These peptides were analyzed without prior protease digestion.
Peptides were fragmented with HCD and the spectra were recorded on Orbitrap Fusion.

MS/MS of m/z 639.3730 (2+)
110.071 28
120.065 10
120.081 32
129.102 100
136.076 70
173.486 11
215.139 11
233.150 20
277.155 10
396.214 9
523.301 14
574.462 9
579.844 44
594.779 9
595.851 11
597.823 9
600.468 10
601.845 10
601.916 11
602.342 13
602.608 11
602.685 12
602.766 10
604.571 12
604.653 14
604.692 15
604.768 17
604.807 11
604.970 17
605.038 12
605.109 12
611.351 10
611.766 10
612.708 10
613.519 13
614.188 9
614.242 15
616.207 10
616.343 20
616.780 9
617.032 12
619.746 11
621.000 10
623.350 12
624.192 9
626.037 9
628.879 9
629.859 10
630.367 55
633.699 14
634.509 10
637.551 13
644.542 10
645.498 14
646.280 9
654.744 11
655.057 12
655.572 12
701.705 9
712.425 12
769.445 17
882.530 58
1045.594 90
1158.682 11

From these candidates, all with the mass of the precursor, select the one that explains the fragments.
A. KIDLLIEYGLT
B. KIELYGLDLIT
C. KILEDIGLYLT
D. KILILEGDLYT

Best fit: C
Matched ions (b and y): 6 for A, 6 for B, 10 for C and 5 for D.

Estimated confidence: very strong
Ions assigned:
y1: 120.065
y2: 233.150
y3: 396.214
b6: 712.425
b7: 769.445
b8: 882.530
b9: 1045.594
b9++: 523.301
b10: 1158.682
b10++: 579.844
y2-H2O: 215.139
p-H2O++: 630.367
imm Y: 136.076